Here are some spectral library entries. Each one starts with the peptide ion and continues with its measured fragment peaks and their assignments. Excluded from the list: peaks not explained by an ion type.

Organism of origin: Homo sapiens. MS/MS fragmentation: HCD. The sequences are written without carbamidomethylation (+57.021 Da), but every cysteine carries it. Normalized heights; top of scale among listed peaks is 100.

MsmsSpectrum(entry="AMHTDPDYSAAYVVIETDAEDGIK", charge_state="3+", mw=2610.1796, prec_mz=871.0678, MZ=[110.072,129.102,130.086,136.076,147.113,185.165,213.087,213.160,215.139,235.108,235.144,243.134,263.139,317.218,328.115,432.246,500.696,509.699,536.214,545.219,556.219,561.291,571.731,580.738,632.325,653.265,662.269,711.803,747.351,768.299,848.400,931.355,959.427,960.413,977.441,1018.387,1071.417,1072.521,1089.428,1090.529,1160.468,1171.585,1189.593,1288.654,1323.532,1422.604], y=[6,18,8,100,14,10,8,5,6,6,11,7,8,27,6,16,13,9,39,26,21,13,7,45,27,6,33,18,28,11,54,11,15,6,63,7,7,6,16,69,76,6,54,15,33,14], assignment=["imm. H","y1-H2O","y1-NH3","imm. Y","y1","internal VI-CO","internal DP","internal VI","internal IE-CO","internal AY","internal YV-CO","internal IE","internal YV","y3","internal DPD","y4","b9-H2O++","b9++","b10-H2O++","b10++","b5","y5","b11-H2O++","b11++","y6","b6","b12++","b13++","y7","b7","y8","b8","y9-H2O","y9-NH3","y9","b9","b10-H2O","y10-H2O","b10","y10","b11","y11-H2O","y11","y12","b12","b13"])
Reliability: 99%

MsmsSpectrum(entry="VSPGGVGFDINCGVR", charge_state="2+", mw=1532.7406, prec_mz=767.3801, MZ=[120.081,158.092,159.113,175.119,187.108,212.103,274.188,311.171,370.207,398.201,605.283,665.320,665.821,674.327,718.365,833.392,980.464,1037.483,1136.552,1193.575,1250.599,1347.650], y=[24,6,6,30,7,41,7,28,6,6,18,6,6,64,30,30,23,100,15,22,33,11], assignment=["imm. F","y1-NH3","a2","y1","b2","internal PGG","y2","internal PGGV","a5","b5","y5","y13-H2O++","y13-NH3++","y13++","y6","y7","y8","y9","y10","y11","y12","y13"])
Reliability: 99%

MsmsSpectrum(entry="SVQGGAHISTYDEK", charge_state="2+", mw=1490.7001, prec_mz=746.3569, MZ=[101.070,129.102,147.113,159.113,187.107,258.144,276.154,315.165,391.178,560.770,589.274,637.302,644.305,644.796,653.307,742.321,750.387,855.408,992.460,1120.521,1177.544,1216.559,1288.578,1305.611,1345.596], y=[35,19,31,100,28,39,43,11,19,8,14,23,25,57,42,53,11,11,27,12,79,36,26,28,11], assignment=["imm. Q","y1-H2O","y1","a2","b2","y2-H2O","y2","b3","y3","y10++","y11++","b7","y12-H2O++","y12-NH3++","y12++","y6","b8","y7","y8","y10","y11","b12","y12-NH3","y12","b13"])
Reliability: 99%